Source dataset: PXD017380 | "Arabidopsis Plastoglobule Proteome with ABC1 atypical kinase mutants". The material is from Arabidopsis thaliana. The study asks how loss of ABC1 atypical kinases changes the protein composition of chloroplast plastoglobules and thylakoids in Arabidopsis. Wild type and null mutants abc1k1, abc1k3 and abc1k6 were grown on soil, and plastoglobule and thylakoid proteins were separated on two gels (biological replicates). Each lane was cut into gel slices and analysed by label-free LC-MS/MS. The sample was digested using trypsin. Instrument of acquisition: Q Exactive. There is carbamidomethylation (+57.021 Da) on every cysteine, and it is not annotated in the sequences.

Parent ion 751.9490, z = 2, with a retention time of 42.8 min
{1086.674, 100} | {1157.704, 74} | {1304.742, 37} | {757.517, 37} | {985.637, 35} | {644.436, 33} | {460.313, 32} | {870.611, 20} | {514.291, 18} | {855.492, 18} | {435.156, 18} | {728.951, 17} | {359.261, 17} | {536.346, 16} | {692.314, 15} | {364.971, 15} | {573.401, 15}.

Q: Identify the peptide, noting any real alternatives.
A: {"VVM[+15.9949]ATDLLALTVLK": "secure, 99%"}

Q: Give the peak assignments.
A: 359.26: y3 | 435.16: int. M[+15.9949]ATD | 460.31: y4 | 573.40: y5 | 644.44: y6 | 757.52: y7 | 870.61: y8 | 985.64: y9 | 1086.67: y10 | 1157.70: y11 | 1304.74: y12

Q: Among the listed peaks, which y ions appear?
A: y3, y4, y5, y6, y7, y8, y9, y10, y11 and y12.

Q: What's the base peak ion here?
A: What appears at m/z 1086.674 is y10, namely the last 10 residues (TDLLALTVLK), charge 1+.